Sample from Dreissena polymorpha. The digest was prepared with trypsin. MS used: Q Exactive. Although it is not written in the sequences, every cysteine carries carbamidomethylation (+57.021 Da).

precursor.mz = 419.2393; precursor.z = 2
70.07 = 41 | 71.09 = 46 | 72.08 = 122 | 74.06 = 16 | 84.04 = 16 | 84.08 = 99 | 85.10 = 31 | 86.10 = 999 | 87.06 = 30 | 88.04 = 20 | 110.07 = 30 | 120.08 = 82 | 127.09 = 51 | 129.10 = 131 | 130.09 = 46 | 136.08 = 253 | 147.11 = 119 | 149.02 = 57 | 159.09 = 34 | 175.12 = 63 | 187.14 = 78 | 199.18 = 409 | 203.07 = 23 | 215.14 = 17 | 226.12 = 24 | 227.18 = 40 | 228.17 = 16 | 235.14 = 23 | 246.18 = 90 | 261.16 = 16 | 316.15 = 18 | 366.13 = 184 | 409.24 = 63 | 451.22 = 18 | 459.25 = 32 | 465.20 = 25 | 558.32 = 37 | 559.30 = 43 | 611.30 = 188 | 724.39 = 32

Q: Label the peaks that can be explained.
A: 147.11 y1, 246.18 y2, 409.24 y3, 611.30 y5, 724.39 y6, 227.18 b2, 129.10 y1-H2O, 130.09 y1-NH3, 228.17 y2-H2O, 199.18 a2, 203.07 int(SD), 316.15 int(ISD), 366.13 int(SDY), 465.20 int(SDYV), 72.08 immonium V, 84.08 immonium K-NH3, 86.10 immonium L/I, 88.04 immonium D, 136.08 immonium Y

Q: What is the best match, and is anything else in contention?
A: LISDYVK (confident)